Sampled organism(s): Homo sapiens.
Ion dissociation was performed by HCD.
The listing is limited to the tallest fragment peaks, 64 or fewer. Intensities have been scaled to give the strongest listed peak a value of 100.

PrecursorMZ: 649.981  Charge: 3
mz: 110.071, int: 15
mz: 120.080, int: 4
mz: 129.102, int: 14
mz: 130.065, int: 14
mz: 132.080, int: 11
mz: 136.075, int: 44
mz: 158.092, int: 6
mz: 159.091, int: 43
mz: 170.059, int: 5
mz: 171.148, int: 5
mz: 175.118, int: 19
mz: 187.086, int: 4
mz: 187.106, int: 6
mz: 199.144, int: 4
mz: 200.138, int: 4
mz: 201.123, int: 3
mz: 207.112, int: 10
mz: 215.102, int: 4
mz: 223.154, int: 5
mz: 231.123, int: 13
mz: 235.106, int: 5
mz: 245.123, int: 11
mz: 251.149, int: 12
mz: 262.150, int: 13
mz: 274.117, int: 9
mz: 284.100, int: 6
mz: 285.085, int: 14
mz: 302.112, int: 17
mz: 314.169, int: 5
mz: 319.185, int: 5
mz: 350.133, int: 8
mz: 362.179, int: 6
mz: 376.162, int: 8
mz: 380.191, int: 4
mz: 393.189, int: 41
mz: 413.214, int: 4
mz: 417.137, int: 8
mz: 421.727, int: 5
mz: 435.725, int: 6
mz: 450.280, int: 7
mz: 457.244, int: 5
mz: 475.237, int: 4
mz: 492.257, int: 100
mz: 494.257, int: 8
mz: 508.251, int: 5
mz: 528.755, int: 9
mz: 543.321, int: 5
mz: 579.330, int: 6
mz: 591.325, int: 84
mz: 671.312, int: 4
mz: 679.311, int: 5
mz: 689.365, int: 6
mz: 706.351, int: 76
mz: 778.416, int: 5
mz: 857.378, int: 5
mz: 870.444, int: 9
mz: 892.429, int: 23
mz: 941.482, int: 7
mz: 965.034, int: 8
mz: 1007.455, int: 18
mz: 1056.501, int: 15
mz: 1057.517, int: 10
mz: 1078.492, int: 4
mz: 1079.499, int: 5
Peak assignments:
y4	492.26
y5	591.33
y6	706.35
imm. Y	136.08
imm. W	159.09
y3	393.19
y7	892.43
y1	175.12
y8	1007.46
internal-DW	302.11
imm. H	110.07
y2	262.15
internal-HL	251.15
y2-NH3	245.12
internal-AY-CO	207.11
internal-DW-CO	274.12
y3-NH3	376.16
internal-DWD	417.14
internal-YAD	350.13
internal-HLE-H2O	362.18
y1-NH3	158.09
internal-DV-CO	187.11
internal-AY	235.11
internal-VV-CO	171.15
internal-DVV	314.17
internal-HL-CO	223.15
y9 iso1	1079.50
y9	1078.49
internal-HLE	380.19
internal-DV	215.10
internal-VV	199.14
Candidates:
  [+43.0058]-RHLEGAYADWDVVMSR [very likely]
Calculated mass: 1946.9057 Da | Explained intensity: 73% | Bonds covered: 9 of 15 | Protein: Gamma-butyrobetaine dioxygenase (BBOX1, O75936) | Protein positions: 360-375 | Order taken from the database: R1-Y7